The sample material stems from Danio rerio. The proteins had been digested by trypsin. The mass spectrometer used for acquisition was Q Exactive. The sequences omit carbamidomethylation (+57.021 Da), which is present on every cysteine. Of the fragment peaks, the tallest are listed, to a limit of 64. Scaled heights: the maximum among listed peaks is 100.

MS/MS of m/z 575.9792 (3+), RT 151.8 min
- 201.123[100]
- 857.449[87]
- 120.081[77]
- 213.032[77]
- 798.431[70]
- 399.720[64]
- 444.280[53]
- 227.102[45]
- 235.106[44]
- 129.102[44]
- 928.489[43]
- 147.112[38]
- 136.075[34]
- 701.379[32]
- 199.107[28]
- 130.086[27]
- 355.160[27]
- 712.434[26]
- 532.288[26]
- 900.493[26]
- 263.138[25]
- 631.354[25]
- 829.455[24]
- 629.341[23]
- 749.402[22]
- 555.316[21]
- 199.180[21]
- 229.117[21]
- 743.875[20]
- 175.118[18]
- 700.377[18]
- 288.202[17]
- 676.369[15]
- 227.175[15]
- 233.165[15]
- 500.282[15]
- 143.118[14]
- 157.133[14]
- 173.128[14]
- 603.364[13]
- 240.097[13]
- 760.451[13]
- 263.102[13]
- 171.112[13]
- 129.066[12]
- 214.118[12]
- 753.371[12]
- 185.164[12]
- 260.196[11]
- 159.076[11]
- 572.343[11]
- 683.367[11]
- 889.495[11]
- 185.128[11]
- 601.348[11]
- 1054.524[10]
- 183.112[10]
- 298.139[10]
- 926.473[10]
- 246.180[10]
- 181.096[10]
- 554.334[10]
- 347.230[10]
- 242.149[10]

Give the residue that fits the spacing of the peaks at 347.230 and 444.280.
With a residue mass of 97.053, proline (P) matches the gap of 97.050.

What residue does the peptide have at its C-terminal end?
Lysine (K).

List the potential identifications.
DLFRVPEAPEQPTVK [firm]

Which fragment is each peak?
147.112 = y1 | 246.180 = y2 | 347.230 = y3 | 444.280 = y4 | 572.343 = y5 | 701.379 = y6 | 798.431 = y7 | 399.720 = y7^2+ | 749.402 = y13^2+ | 229.117 = b2 | 532.288 = b4 | 631.354 = b5 | 857.449 = b7 | 928.489 = b8 | 129.102 = y1-H2O | 130.086 = y1-NH3 | 554.334 = y5-H2O | 555.316 = y5-NH3 | 683.367 = y6-H2O | 201.123 = a2 | 603.364 = a5 | 829.455 = a7 | 900.493 = a8 | 171.112 = PT-CO internal | 181.096 = PT-H2O internal | 199.107 = PT internal | 227.102 = PE internal | 298.139 = PEA internal | 355.160 = PEQ internal | 120.081 = imm F